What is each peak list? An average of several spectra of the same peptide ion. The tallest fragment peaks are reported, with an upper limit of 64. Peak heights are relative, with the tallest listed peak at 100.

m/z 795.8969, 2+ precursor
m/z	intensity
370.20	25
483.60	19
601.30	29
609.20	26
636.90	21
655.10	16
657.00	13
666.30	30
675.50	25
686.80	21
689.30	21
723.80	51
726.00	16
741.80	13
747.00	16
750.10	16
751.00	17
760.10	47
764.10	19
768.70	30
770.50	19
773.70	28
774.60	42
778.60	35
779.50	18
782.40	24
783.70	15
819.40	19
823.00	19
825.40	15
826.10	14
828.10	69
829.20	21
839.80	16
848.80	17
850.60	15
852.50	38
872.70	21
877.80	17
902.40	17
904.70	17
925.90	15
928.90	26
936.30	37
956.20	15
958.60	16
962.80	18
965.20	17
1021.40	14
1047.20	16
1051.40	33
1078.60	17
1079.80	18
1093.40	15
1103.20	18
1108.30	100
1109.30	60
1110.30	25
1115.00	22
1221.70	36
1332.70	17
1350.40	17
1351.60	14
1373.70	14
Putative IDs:
#1 LQQLGDIVDEMMAK	very high
Modified residues: none
Theoretical neutral mass: 1589.7793 Da
Share of listed intensity explained: 25%
Backbone bonds with an ion: 7 of 13
Protein's organism: Escherichia coli
Fragment annotation:
ion	m/z
b3	370.20
y5	609.20
b6	655.10
y12^2+	675.50
y8	936.30
y9	1051.40
b10-18	1093.40
y10	1108.30
y10 isotope	1109.30
y11	1221.70
b12	1373.70

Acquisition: Sample: Escherichia coli. Dissociation method: CID. Fragment masses are of low resolution, good to about 0.5 m/z.